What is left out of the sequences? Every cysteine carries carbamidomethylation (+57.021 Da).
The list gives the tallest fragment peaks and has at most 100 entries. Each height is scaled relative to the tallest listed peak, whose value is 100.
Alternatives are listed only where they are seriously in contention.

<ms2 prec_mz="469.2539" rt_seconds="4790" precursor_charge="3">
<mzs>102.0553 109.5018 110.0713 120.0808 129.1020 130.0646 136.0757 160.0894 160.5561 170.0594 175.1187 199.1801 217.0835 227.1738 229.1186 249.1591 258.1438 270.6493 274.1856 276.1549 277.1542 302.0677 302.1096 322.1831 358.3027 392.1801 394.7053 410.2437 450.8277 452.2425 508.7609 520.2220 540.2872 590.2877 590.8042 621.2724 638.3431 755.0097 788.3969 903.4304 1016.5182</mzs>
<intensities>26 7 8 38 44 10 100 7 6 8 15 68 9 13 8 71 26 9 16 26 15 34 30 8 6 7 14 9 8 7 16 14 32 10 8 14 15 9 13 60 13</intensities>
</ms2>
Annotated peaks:
102.0553	imm E
110.0713	imm H
120.0808	imm F
136.0757	imm Y
175.1187	y1
199.1801	a2
217.0835	int(DT)
227.1738	b2
229.1186	int(LD)
249.1591	int(LY-CO)
270.6493	y4^2
274.1856	y2
277.1542	int(LY)
392.1801	int(YLD)
394.7053	y6^2
508.7609	y8^2
540.2872	y4
590.2877	y9^2
788.3969	y6
903.4304	y7
1016.5182	y8
Candidates:
  LLYLDTFHEVR, probability 0.99
PTMs: none
Calculated mass: 1404.7402 Da
Error: -0.2 ppm
Cleavages seen: 7 of 10
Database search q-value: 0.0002
Source protein: GBF-interacting protein 1 (GIP1, Q8VZS6)
Protein's organism: Arabidopsis thaliana
Residues whose order the peaks leave open: T6-F7, H8-E9

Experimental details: The sample is from Arabidopsis thaliana. The sample: strain: Columbia-0; genotype: wild type. Protein cleavage by trypsin. Spectra were acquired by HCD fragmentation; the instrument was Q Exactive HF.